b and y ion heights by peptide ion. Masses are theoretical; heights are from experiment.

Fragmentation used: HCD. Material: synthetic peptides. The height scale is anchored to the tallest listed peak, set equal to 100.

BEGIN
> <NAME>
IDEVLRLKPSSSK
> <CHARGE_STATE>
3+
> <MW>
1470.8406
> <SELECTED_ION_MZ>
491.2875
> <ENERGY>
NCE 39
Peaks
    679.886 (100) y12^2
    505.262 (73) y5
    622.372 (40) y11^2
    147.113 (36) y1
    234.145 (34) y2
    229.118 (32) b2
    321.177 (26) y3
    557.851 (21) y10^2
    408.209 (17) y4
    508.317 (9) y9^2
    726.414 (8) b6
    633.357 (7) y6
    358.161 (6) b3
    253.134 (5) y5^2
    457.229 (4) b4
    746.441 (4) y7
    1015.626 (4) y9
    902.542 (3) y8
    1114.694 (3) y10
    451.775 (2) y8^2
    967.594 (1) b8
END

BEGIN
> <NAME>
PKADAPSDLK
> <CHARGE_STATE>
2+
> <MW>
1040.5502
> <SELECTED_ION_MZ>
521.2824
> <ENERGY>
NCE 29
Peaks
    816.410 (100) y8
    472.756 (39) y9^2
    226.155 (38) b2
    630.346 (31) y6
    782.368 (29) b8
    559.309 (28) y5
    147.113 (26) y1
    260.197 (25) y2
    745.373 (20) y7
    944.505 (15) y9
    297.192 (14) b3
    483.256 (13) b5
    895.452 (13) b9
    412.219 (12) b4
    391.688 (2) b8^2
END

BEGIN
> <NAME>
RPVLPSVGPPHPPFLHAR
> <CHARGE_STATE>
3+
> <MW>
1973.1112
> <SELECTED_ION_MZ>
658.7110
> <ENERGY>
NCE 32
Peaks
    837.473 (100) y7
    806.488 (68) b8
    419.240 (61) y7^2
    974.532 (47) y8
    740.420 (37) y6
    1071.585 (30) y9
    353.230 (25) b3
    1137.653 (23) b11
    1225.659 (23) y11
    569.330 (20) b11^2
    643.367 (20) y5
    370.714 (17) y6^2
    403.748 (16) b8^2
    254.161 (15) b2
    175.119 (12) y1
    246.156 (12) y2
    496.299 (12) y4
    650.398 (12) b6
    500.801 (11) b10^2
    466.314 (10) b4
    563.366 (10) b5
    584.822 (10) y10^2
    749.467 (9) b7
    383.215 (6) y3
    1168.637 (6) y10
    452.274 (5) b9^2
    903.541 (5) b9
    1324.727 (5) y12
    613.333 (4) y11^2
    754.910 (4) y14^2
    487.770 (3) y8^2
    909.512 (3) y17^2
    325.703 (2) b6^2
    375.237 (2) b7^2
    536.296 (2) y9^2
    617.856 (2) b12^2
    796.459 (2) b15^2
    322.187 (1) y5^2
    811.452 (1) y15^2
    864.988 (1) b16^2
    900.507 (1) b17^2
END

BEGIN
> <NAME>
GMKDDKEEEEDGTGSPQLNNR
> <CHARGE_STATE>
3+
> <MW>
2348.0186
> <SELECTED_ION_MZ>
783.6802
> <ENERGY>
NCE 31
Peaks
    741.400 (100) y6
    885.454 (44) y8
    371.204 (43) y6^2
    516.289 (21) y4
    828.432 (20) y7
    1043.523 (15) y10
    403.205 (14) y3
    644.347 (14) y5
    1158.550 (9) y11
    653.759 (7) b11^2
    986.501 (7) y9
    547.218 (6) b5
    1306.510 (6) b11
    175.119 (5) y1
    596.245 (5) b10^2
    1062.441 (5) b9
    1191.483 (5) b10
    414.720 (4) y7^2
    531.724 (4) b9^2
    675.313 (4) b6
    933.398 (4) b8
    1608.633 (4) b15
    189.069 (3) b2
    289.162 (3) y2
    432.191 (3) b4
    682.270 (3) b12^2
    732.793 (3) b13^2
    761.304 (3) b14^2
    804.356 (3) b7
    1080.986 (3) y19^2
    1287.592 (3) y12
    522.265 (2) y10^2
    1016.938 (2) y18^2
    1363.532 (2) b12
END

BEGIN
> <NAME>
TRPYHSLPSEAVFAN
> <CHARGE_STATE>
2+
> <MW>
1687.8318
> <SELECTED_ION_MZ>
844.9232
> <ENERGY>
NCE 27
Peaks
    620.309 (100) b11^2
    669.844 (69) b12^2
    743.378 (38) b13^2
    855.447 (31) b7
    778.896 (27) b14^2
    1338.680 (20) b12
    584.791 (18) b10^2
    351.166 (12) y3
    1239.612 (10) b11
    133.061 (9) y1
    834.399 (9) y8
    204.098 (8) y2
    655.331 (6) b5
    258.156 (5) b2
    1168.575 (5) b10
    742.363 (3) b6
    450.235 (2) y4
    518.272 (2) b4
    520.270 (2) b9^2
    1039.532 (2) b9
    1431.690 (2) y13
    1485.749 (2) b13
    428.227 (1) b7^2
    476.754 (1) b8^2
    947.483 (1) y9
END

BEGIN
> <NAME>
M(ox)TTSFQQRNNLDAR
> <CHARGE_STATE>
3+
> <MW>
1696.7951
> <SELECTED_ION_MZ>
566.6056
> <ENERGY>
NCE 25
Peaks
    725.363 (100) y12^2
    674.839 (52) y11^2
    249.090 (24) b2
    775.887 (23) y13^2
    631.323 (19) y10^2
    557.789 (17) y9^2
    246.156 (16) y2
    493.760 (11) y8^2
    429.731 (6) y7^2
    361.183 (4) y3
    702.353 (4) y6
    175.119 (3) y1
    350.138 (3) b3
    474.267 (2) y4
END

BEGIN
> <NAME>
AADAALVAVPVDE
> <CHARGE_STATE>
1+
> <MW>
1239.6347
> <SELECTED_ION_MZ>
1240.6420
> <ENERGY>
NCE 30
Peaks
    612.335 (100) b7
    513.267 (84) b6
    683.372 (76) b8
    400.183 (61) b5
    459.209 (55) y4
    329.146 (28) b4
    258.108 (20) b3
    558.277 (13) y5
    782.441 (6) b9
    263.087 (5) y2
    143.081 (2) b2
    362.156 (2) y3
END

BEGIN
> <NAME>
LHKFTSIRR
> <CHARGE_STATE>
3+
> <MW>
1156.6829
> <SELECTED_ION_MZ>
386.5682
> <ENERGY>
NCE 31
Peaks
    454.277 (100) y7^2
    390.230 (33) y6^2
    175.119 (27) y1
    251.150 (21) b2
    522.807 (19) y8^2
    632.384 (5) y5
    779.452 (5) y6
    531.336 (4) y4
    316.696 (3) y5^2
    314.184 (1) b5^2
END